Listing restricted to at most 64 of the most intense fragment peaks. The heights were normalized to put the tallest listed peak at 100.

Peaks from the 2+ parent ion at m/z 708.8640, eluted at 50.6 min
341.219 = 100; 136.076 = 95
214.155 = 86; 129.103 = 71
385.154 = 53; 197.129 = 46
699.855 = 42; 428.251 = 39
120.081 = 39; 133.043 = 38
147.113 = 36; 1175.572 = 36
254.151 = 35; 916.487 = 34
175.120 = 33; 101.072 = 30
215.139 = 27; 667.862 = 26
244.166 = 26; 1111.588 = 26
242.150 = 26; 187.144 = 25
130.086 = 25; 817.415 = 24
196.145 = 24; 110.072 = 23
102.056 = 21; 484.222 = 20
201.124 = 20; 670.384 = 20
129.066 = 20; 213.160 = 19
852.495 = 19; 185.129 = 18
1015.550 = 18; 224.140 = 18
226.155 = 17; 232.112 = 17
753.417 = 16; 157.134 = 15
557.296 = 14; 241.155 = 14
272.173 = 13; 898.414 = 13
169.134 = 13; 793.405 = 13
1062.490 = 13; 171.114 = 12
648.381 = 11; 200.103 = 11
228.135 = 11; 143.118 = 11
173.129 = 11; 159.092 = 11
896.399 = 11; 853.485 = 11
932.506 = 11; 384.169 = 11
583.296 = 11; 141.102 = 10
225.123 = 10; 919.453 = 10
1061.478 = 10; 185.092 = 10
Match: QIC[Carbamidomethyl]VVM[Oxidation]LESPPK (99%)
Calculated mass: 1415.7153 Da
Share of listed intensity explained: 55%
Bonds covered: 10 of 11
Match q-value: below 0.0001
Peaks accounted for:
  101.07 a1
  102.06 imm(E)
  129.10 y1-H2O
  130.09 y1-NH3
  133.04 imm(C(cam))
  147.11 y1
  185.09 int. SP
  214.16 a2
  224.14 b2-H2O
  225.12 b2-NH3
  226.16 y2-H2O
  242.15 b2
  244.17 y2
  341.22 y3
  384.17 b3-H2O
  385.15 b3-NH3
  428.25 y4
  484.22 b4-NH3
  557.30 y5
  583.30 b5-NH3
  670.38 y6
  699.86 prec-H2O++
  753.42 y7-CH4SO
  817.42 y7
  916.49 y8
  1015.55 y9
  1111.59 y10-CH4SO
  1175.57 y10

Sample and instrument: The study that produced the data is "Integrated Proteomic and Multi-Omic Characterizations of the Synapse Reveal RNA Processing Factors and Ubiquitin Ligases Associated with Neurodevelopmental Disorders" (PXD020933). The study covers Homo sapiens and Mus musculus. Recorded for this sample: strain: hiPSC-derived induced neurons; material: induced neurons; time: 3 weeks; extract: postsynaptic density fraction. The peptides result from digestion with trypsin. Fragmentation: HCD; instrument: Q Exactive.